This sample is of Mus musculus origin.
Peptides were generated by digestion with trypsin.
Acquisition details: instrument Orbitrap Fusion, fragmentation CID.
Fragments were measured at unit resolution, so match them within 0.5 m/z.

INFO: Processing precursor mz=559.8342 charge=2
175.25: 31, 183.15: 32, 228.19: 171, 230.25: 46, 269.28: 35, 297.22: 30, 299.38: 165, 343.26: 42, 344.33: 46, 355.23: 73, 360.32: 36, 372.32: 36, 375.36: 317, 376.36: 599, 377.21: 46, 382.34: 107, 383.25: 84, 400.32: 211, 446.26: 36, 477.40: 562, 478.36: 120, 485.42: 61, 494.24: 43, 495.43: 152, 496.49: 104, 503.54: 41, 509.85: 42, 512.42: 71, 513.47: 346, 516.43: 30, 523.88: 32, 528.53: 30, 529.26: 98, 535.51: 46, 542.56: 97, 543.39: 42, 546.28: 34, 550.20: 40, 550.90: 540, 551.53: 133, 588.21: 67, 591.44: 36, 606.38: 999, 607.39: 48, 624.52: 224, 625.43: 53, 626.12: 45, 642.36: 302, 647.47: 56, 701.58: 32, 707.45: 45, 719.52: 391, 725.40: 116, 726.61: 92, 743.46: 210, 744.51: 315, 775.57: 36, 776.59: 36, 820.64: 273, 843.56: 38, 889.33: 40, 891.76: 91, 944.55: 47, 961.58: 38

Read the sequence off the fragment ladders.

The neutral mass of the precursor (m/z 559.8342, 2+) is 1117.654 Da.

y ladder, starting at 19.018 for water plus a proton, read from the C-terminus:
y1 376.36: +357.34 = K(+229.16)
y2 477.40: +101.04 = T
y3 606.38: +128.98 = E
y4 719.52: +113.14 = L/I
y5 820.64: +101.12 = T
y6 891.76: +71.12 = A
End of the y ladder to MH+: 226.90 = a gap that may be A + R, or L/I + N, or Q + V (this step gives no order)

b ions: N-terminus first, starting mass one proton (1.007):
b2 228.19: +227.18 = a gap that may be A + R, or L/I + N, or Q + V (this step gives no order)
b3 299.38: +71.19 = A
b4 400.32: +100.94 = T
b5 513.47: +113.15 = L/I
b6 642.36: +128.89 = E
b7 743.46: +101.10 = T
Beyond the last b ion, up to the whole peptide (MH+, less water): 357.19 = K(+229.16)

These steps get as far as [227.18]ATLETK[TMT6plex], leaving the gaps open. I and L are not distinguished.

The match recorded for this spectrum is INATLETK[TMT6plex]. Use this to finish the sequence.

Gap 227.18 -> IN (227.127)
The peptide's calculated mass is 1117.655 Da.

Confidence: 0.99
Fragment assignments: 228.19 (b2+) | 299.38 (b3+) | 360.32 (y4++) | 372.32 (a4+) | 376.36 (y1+) | 377.21 (y1+ isotope) | 382.34 (b4-H2O+) | 400.32 (b4+) | 477.40 (y2+) | 478.36 (y2+ isotope) | 485.42 (a5+) | 495.43 (b5-H2O+) | 513.47 (b5+) | 550.90 (prec-H2O++) | 606.38 (y3+) | 607.39 (y3+ isotope) | 624.52 (b6-H2O+) | 642.36 (b6+) | 701.58 (y4-H2O+) | 719.52 (y4+) | 725.40 (b7-H2O+) | 743.46 (b7+) | 820.64 (y5+) | 891.76 (y6+)